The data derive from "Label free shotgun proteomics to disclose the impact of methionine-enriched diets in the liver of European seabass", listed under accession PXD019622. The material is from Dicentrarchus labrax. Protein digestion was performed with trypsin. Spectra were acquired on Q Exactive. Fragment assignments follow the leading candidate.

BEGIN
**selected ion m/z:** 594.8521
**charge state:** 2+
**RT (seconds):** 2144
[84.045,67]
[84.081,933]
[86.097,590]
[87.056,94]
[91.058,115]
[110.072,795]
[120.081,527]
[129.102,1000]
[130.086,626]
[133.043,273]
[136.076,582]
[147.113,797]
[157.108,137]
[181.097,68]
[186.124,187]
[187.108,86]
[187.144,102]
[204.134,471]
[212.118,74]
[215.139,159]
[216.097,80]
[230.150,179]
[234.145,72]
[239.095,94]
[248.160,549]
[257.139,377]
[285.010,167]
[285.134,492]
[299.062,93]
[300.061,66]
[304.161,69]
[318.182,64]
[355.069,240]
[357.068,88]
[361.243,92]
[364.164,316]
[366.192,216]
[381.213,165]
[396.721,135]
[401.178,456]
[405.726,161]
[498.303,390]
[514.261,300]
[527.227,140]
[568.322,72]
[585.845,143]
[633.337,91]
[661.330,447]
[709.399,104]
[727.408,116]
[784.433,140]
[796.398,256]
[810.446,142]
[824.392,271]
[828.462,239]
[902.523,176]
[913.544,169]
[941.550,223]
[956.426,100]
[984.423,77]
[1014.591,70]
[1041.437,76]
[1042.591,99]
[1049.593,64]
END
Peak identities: 147.113 (y1 +K), 248.160 (y2 +T), 361.243 (y3 +L), 498.303 (b4), 727.408 (b6 +QT), 828.462 (b7 +T), 941.550 (b8 +L), 1042.591 (b9 +T), 129.102 (y1-H2O), 130.086 (y1-NH3), 230.150 (y2-H2O), 1014.591 (y9-H2O), 709.399 (b6-H2O), 810.446 (b7-H2O), 405.726 (b7-H2O 2+), 913.544 (a8), 585.845 (prec-H2O 2+), 84.045 (immonium Q-NH3), 84.081 (immonium K-NH3), 86.097 (immonium L/I)
Rank 1: RLLDQTTLTK
Match confidence: firm, 99%
Modified residues: none | Explained intensity: 42% | Bonds covered: 5 of 9 | From protein: Keratin 93 (krt94, A0A8C4ILG3) | Location: 188-197 | Organism: Dicentrarchus labrax
Probably mixed in: REDIFYC[+57.0215]GK/2 at m/z 594.28, with 204.134 (y2), 364.164 (y3), 401.178 (b3), 514.261 (b4), 527.227 (y4), 661.330 (b5), 824.392 (b6), 984.423 (b7)